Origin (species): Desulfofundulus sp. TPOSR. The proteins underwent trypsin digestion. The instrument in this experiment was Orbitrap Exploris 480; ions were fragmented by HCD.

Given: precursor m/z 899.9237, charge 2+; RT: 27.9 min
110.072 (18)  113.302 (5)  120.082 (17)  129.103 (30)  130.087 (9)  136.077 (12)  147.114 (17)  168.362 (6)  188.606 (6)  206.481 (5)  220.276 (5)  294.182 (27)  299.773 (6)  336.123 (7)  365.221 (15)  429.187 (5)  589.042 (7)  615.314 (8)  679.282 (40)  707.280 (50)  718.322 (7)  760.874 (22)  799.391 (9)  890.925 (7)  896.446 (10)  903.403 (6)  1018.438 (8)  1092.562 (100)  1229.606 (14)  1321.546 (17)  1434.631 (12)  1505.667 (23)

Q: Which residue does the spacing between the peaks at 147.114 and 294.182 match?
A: The gap amounts to 147.068; the matching residue is phenylalanine (F) at residue mass 147.068.

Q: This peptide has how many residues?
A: The peptide is 16 residues long.

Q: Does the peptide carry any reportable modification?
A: None to report.

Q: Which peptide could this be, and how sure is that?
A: {"YDGSFHPVDSSELAFK": 0.99}

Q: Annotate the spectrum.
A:
H immonium: 110.072
F immonium: 120.082
y1-18: 129.103
y1-17: 130.087
Y immonium: 136.077
y1: 147.114
y2: 294.182
b3: 336.123
y3: 365.221
y11^2: 615.314
b6: 707.280
y14^2: 760.874
parent-18^2: 890.925
y8: 896.446
b8: 903.403
b9: 1018.438
y10: 1092.562
y11: 1229.606
b12: 1321.546
b13: 1434.631
b14: 1505.667

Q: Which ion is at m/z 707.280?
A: What appears at m/z 707.280 is b6, namely the first 6 residues (YDGSFH), charge 1+.